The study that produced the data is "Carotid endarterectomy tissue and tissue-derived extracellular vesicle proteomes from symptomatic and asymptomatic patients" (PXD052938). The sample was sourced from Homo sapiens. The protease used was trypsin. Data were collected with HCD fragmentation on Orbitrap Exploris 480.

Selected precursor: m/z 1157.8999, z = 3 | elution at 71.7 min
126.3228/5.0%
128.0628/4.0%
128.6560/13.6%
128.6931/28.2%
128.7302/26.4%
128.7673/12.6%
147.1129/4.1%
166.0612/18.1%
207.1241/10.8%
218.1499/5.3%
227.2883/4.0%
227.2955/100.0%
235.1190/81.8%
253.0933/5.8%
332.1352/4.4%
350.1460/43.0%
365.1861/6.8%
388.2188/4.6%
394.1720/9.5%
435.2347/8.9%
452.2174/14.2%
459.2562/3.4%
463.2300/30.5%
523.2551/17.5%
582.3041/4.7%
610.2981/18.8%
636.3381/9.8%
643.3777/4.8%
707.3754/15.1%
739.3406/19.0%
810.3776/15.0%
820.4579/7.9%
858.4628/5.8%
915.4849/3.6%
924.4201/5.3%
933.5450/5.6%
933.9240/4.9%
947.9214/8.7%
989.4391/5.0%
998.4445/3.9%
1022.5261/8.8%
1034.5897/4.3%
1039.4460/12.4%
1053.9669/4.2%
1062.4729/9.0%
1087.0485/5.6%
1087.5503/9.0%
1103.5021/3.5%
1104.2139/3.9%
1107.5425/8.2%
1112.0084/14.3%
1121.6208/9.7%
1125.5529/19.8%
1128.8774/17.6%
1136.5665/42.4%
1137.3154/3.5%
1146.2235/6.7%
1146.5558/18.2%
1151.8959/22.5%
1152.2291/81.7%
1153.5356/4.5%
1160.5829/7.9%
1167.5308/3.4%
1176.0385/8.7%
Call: PHDIFEANDLFENTNHTQVQSTLLALASM(+15.99)AK (confidence 0.99)
PTMs: oxidation on M29
Formula: C151H235N41O51S
Calculated monoisotopic mass: 3470.6776 Da
Error: +0.1 ppm
Matched intensity: 68%
Bonds covered: 27 of 30
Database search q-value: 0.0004
Source protein: Calponin-1 (CNN1, P51911)
Taxon: Homo sapiens
Order not shown by the fragments: N13-H16
Fragment annotation: 147.1129 y1, 207.1241 a2, 218.1499 y2, 235.1190 b2, 253.0933 int(HD), 332.1352 b3-18, 350.1460 b3, 365.1861 y3, 388.2188 y4-64, 435.2347 a4, 452.2174 y4, 459.2562 y5-64, 463.2300 b4, 523.2551 y5, 582.3041 a5, 610.2981 b5, 636.3381 y6, 643.3777 y7-64, 707.3754 y7, 739.3406 b6, 810.3776 b7, 820.4579 y8, 924.4201 b8, 933.5450 y9, 947.9214 b16(2+), 989.4391 b17-18(2+), 998.4445 b17(2+), 1022.5261 y19(2+), 1034.5897 y10, 1039.4460 b9, 1053.9669 b18-17(2+), 1062.4729 b18(2+), 1087.0485 y20(2+), 1087.5503 y20(2+) 13C, 1103.5021 b19-17(2+), 1112.0084 b19(2+), 1121.6208 y11, 1125.5529 y30(3+), 1136.5665 precursor-64(3+), 1151.8959 precursor-18(3+), 1152.2291 precursor-17(3+), 1160.5829 y21(2+), 1167.5308 b20-17(2+), 1176.0385 b20(2+)